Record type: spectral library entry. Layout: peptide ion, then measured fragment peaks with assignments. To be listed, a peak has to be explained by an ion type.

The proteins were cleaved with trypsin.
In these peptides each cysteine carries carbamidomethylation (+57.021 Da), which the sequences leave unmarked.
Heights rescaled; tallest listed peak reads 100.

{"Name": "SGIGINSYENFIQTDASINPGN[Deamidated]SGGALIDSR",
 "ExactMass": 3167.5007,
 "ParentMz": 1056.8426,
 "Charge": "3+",
 "Mz": [217.082,230.113,242.150,258.144,262.151,270.107,288.119,297.156,315.165,327.130,345.141,357.140,375.152,377.177,400.256,416.176,428.249,490.260,572.782,603.343,674.380,731.399,774.372,788.429,875.457,972.465,990.487,1035.470,1047.508,1126.555,1144.559,1164.525,1165.519,1182.541,1183.529,1241.578,1258.599,1277.605,1278.599,1295.625,1371.693,1423.679,1458.706,1627.738],
 "y": [4,2,4,4,71,4,3,3,16,4,4,15,3,23,13,3,10,10,4,8,3,3,3,26,45,3,28,9,24,3,100,3,11,23,13,10,48,4,10,16,8,4,7,2],
 "annotation": ["internal TD","internal QT","internal IQ","b3","y2","internal PGN[Deamidated]","internal TDA","b4-H2O","b4","internal QTD-H2O","internal QTD","internal PGN[Deamidated]S","internal TDAS","y3","a5","internal QTDA","b5","y4","y12^2+","y5","y6","y7","b8-H2O","y8","y9","y10-H2O","y10","b10","y11","y12-H2O","y12","b11-H2O","b11-NH3","b11","b11 13C","y13-NH3","y13","b12-H2O","b12-NH3","b12","y14","b13","y15","y17-NH3"]}
Estimated probability: 0.99